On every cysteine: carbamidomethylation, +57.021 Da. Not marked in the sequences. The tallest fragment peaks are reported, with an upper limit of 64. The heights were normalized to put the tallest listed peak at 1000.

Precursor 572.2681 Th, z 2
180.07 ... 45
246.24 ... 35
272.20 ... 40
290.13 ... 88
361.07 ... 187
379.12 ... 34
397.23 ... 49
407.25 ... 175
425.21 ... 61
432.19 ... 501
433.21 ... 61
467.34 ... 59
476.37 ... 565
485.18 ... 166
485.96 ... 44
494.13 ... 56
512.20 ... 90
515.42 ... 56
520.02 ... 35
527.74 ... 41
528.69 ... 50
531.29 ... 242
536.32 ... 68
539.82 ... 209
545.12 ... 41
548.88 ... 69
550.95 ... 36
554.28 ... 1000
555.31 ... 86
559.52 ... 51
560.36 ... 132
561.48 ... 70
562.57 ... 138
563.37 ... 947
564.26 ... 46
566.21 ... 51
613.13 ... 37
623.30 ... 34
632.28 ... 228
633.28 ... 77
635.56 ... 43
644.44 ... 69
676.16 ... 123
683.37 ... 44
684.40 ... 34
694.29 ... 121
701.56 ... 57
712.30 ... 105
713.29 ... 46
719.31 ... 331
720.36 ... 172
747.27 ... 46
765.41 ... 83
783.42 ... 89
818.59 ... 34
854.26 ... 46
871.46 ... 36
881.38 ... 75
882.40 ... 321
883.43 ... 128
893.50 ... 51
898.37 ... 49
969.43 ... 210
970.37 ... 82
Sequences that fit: {"SSSYSTVAADR": 0.99}
Modified residues: none
Monoisotopic mass: 1142.5204 Da
Error: +1.1 ppm
Explained intensity: 63%
Bond coverage: 9 of 10
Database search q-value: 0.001
Species: Ceratopteris richardii
Peptide ends: one end was not made by the enzyme
Order not shown by the fragments: D10-R11
Identified fragments: 290.13: y2; 361.07: y3; 432.19: y4; 531.29: y5; 632.28: y6; 719.31: y7; 882.40: y8; 485.18: y9^2+; 528.69: y10^2+; 425.21: b4; 512.20: b5; 613.13: b6; 712.30: b7; 783.42: b8; 854.26: b9; 272.20: y2-H2O; 476.37: y9-H2O^2+; 407.25: b4-H2O; 494.13: b5-H2O; 694.29: b7-H2O; 765.41: b8-H2O; 397.23: a4; 969.43: y9 or b10; 563.37: precursor-H2O^2+; 433.21: y4 13C; 633.28: y6 13C; 713.29: b7 13C; 720.36: y7 13C; 883.43: y8 13C

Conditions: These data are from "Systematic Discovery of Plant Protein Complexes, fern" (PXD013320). Species of origin: Ceratopteris richardii. The protein sample was treated with trypsin for digestion. MS instrument: Orbitrap Fusion. Fragment masses are of low resolution, good to about 0.5 m/z.